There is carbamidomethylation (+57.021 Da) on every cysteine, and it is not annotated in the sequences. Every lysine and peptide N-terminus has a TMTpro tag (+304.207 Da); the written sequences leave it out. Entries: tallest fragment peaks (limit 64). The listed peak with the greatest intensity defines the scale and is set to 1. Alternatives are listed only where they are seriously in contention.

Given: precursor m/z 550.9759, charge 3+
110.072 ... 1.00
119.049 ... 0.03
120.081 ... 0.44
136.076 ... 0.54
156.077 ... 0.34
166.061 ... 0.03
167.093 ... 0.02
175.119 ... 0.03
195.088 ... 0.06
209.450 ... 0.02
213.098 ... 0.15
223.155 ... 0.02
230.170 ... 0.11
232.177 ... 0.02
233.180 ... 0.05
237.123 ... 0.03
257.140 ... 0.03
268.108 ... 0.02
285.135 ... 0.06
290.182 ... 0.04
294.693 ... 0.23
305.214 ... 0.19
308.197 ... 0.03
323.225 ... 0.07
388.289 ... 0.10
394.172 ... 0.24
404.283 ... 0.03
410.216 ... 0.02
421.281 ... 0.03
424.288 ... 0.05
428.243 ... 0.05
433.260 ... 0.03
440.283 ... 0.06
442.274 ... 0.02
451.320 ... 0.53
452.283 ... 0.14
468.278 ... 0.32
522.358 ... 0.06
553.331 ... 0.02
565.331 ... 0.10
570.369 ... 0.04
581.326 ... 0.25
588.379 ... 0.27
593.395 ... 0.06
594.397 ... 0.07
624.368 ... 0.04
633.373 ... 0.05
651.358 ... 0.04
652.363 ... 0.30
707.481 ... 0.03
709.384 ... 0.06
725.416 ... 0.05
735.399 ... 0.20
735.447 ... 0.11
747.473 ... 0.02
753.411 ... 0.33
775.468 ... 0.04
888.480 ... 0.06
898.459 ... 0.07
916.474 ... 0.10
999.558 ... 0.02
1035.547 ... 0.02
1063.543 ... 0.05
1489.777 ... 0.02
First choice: FEATYFHK
Chance of being right: 99%
PTMs: only the fixed ones | Molecular formula: C67[13C]14H117N13[15N]4O19 | Calculated monoisotopic mass: 1649.9063 Da | Share of listed intensity explained: 67% | Bond coverage: 7 of 7 | Protein's organism: Python bivittatus | Residues the ladder does not order: none
Fragment ions: y1 at 451.320; y2 at 588.379; y2++ at 294.693; y3 at 735.447; y5 at 999.558; b1 at 452.283; b2 at 581.326; b3 at 652.363; b4 at 753.411; b5 at 916.474; b6 at 1063.543; y2-H2O at 570.369; b4-H2O at 735.399; b5-H2O at 898.459; a1 at 424.288; a2 at 553.331; a3 at 624.368; a4 at 725.416; a5 at 888.480; a6 at 1035.547; internal-FH-CO at 257.140; internal-FH at 285.135; imm(H) at 110.072; imm(F) at 120.081; imm(Y) at 136.076; whole tag at 305.214

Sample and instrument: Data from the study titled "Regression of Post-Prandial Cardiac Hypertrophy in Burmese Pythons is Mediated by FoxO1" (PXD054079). Taxonomy: Python bivittatus. Proteolysis was carried out with trypsin. The data come from Q Exactive HF-X. Note that fragments of known charge are reported as if singly charged.